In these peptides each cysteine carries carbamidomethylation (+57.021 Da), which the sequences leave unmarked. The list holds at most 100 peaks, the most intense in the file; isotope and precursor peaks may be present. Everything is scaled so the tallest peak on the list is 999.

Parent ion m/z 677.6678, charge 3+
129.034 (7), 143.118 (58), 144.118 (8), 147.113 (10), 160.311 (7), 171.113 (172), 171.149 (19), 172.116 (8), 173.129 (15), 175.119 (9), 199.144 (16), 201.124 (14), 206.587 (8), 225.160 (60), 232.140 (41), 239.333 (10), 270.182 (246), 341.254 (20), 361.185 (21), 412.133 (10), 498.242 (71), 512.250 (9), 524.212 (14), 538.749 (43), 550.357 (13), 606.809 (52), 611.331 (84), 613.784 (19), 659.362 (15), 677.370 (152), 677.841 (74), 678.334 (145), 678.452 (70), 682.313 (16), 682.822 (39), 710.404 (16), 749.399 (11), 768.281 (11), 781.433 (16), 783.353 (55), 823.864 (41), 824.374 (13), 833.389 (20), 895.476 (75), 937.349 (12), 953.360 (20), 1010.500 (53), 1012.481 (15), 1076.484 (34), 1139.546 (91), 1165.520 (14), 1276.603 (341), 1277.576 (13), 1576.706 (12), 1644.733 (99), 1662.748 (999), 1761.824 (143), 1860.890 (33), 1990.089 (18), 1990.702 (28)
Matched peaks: 175.12 y1 | 232.14 y2 | 361.19 y3 | 498.24 y4 | 611.33 y5 | 710.40 y6 | 781.43 y7 | 895.48 y8 | 1010.50 y9 | 1139.55 y10 | 1276.60 y11 | 682.31 y12²⁺ | 783.35 y14²⁺ | 1662.75 y15 | 1761.82 y16 | 1860.89 y17 | 171.11 b2 | 270.18 b3 | 1644.73 y15-H2O | 143.12 a2 | 171.15 VV-CO internal | 199.14 VV internal | 524.21 PSDSH internal | 172.12 b2 iso1
Interpretation: VAVVPSDSHEDNAVLHEGR (firm)
Molecular formula: C85H135N27O31
Share of listed intensity explained: 72%
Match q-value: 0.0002
Protein: U6 snRNA phosphodiesterase (LOC113495790, A0A7E5VQC8)
Residues: 40-58
Protein's organism: Trichoplusia ni
Residues whose order the peaks leave open: V1-A2, S6-D7

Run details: The study's record names Spodoptera frugiperda and Trichoplusia ni. Experimental condition: strain: High Five; material: cells; extract: tryptic peptides, high pH reversed-phase prefractionated; method: MaxQuant Andromeda peak list, HCD FTMS. Proteolysis: trypsin. Fragment peaks have been charge-reduced to 1+ wherever their charge could be determined.